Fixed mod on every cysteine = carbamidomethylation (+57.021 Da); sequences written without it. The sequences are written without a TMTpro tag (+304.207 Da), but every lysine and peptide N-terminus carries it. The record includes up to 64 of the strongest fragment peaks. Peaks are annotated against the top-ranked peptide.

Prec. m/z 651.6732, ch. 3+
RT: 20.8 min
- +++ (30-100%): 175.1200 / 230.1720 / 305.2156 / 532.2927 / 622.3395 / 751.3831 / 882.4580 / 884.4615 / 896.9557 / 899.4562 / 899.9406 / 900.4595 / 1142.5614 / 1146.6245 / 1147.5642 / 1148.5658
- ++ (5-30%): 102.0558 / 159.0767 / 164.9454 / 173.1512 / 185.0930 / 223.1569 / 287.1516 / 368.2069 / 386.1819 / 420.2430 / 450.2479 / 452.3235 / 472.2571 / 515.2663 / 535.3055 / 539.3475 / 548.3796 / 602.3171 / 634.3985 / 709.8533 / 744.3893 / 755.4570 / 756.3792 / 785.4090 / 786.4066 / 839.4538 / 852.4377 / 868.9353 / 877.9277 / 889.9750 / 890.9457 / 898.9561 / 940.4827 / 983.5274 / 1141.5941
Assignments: 175.1200 (y1 +R) | 532.2927 (y4 +PPY) | 450.2479 (y8++) | 709.8533 (y13++) | 535.3055 (b2 +TE) | 622.3395 (b3 +S) | 751.3831 (b4 +E) | 852.4377 (b5 +T) | 515.2663 (y4-NH3) | 785.4090 (y7-NH3) | 882.4580 (y8-NH3) | 368.2069 (internal PGGR) | 102.0558 (imm E) | 305.2156 (whole tag)
Ranked matches:
  TESETTTPGGRPPYR (0.99)
Modified residues: only the fixed ones; Error: +2.7 ppm; Intensity explained: 33%; Cleavages seen: 7 of 14; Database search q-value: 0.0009; From protein: Signal-induced proliferation-associated 1-like protein 3 (Sipa1l3, G3X9J0); Residues: 1057-1071; Species: Mus musculus; Observed mass: 1951.998 Da; Order not shown by the fragments: T1-E2, P8-R11, P12-Y14

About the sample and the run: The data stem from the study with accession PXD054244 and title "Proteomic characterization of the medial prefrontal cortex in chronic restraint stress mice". The sample material stems from Mus musculus. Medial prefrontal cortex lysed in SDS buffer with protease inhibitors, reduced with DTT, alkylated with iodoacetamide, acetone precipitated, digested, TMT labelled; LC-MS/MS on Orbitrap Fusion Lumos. Conditions of this sample: material: medial prefrontal cortex. Enzyme: trypsin. MS used: Orbitrap Fusion Lumos.